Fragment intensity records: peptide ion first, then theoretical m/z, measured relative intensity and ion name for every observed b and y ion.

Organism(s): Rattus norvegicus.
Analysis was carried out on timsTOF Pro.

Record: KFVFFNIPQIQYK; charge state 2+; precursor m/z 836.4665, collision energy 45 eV
310.18	41	y2
375.24	89	b3
438.23	68	y3
522.31	70	b4
551.32	19	y4
669.38	95	b5
679.38	50	y5
776.43	100	y6
783.42	57	b6
889.51	99	y7
896.50	43	b7
1003.56	87	y8
1121.61	27	b9
1150.63	10	y9
1234.70	63	b10
1362.76	39	b11
1543.83	21	y12

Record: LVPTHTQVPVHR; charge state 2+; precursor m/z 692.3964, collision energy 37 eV
213.16	17	b2
312.18	83	y2
508.30	46	y4
607.37	35	y5
649.37	10	b6
735.43	43	y6
836.47	100	y7
876.49	23	b8
973.53	28	y8
973.55	40	b9
1074.58	40	y9
1171.63	35	y10

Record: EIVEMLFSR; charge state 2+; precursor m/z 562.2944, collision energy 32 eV
409.22	53	y3
522.30	41	y4
602.29	40	b5
653.34	100	y5
782.39	99	y6
881.45	50	y7
994.54	39	y8

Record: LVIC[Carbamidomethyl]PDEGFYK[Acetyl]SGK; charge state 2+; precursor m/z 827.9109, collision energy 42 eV
204.13	32	y2
213.16	29	b2
291.17	41	y3
326.24	38	b3
461.27	29	y4
486.27	63	b4
624.34	61	y5
698.35	17	b6
771.40	19	y6
827.40	24	b7
828.43	46	y7
884.42	45	b8
957.47	18	y8
1031.49	13	b9
1072.49	19	y9
1169.55	100	y10
1194.55	20	b10
1329.58	27	y11
1364.66	14	b11
1442.66	27	y12
1451.69	13	b12

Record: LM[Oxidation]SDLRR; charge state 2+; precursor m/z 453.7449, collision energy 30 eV
331.22	88	y2
444.30	100	y3
463.19	54	b4
559.33	79	y4
646.36	60	y5
732.37	67	b6